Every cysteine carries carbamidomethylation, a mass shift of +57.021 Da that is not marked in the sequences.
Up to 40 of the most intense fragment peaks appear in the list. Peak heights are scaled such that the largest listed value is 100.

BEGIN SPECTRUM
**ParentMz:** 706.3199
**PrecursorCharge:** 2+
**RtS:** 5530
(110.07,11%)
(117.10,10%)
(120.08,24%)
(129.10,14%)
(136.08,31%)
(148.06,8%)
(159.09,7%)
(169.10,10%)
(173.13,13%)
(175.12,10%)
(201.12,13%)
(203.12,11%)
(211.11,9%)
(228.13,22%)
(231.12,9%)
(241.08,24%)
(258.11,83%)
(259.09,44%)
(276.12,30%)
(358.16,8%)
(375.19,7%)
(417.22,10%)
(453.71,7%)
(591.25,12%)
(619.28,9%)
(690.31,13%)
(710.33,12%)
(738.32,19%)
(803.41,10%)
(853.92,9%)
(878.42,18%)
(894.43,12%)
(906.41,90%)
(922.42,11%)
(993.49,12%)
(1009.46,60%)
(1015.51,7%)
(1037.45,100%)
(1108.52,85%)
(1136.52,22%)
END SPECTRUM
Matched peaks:
148.06 → y1
276.12 → y2
375.19 → y3
591.25 → b5
738.32 → b6
906.41 → b8
453.71 → b8(2+)
1037.45 → b9
1136.52 → b10
258.11 → y2-18
259.09 → y2-17
358.16 → y3-17
878.42 → a8
1009.46 → a9
1108.52 → a10
169.10 → internal PA
203.12 → internal MV-28
228.13 → internal VQ
231.12 → internal MV
120.08 → immonium F
Putative peptide: DGFRDFPAMVQE
Confidence: 99%
Modifications: none
Formula: C62H90N16O20S
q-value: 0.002
From protein: Lysosomal alpha-glucosidase (GAA, P10253)
Taxon: Homo sapiens
Residues whose order the peaks leave open: D1-D5, P7-A8

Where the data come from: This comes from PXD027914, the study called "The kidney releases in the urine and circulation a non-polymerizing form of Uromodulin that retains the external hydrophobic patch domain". The sample was prepared from Homo sapiens. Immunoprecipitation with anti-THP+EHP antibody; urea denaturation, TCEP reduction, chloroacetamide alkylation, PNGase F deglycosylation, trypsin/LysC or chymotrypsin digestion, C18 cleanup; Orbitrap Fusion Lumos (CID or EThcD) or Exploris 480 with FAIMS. Sample conditions: material: urine; method: Orbitrap Exploris 480, FAIMS 3 compensation voltages, 180 min gradient. Digestion protease: trypsin. Fragment ions were generated by HCD.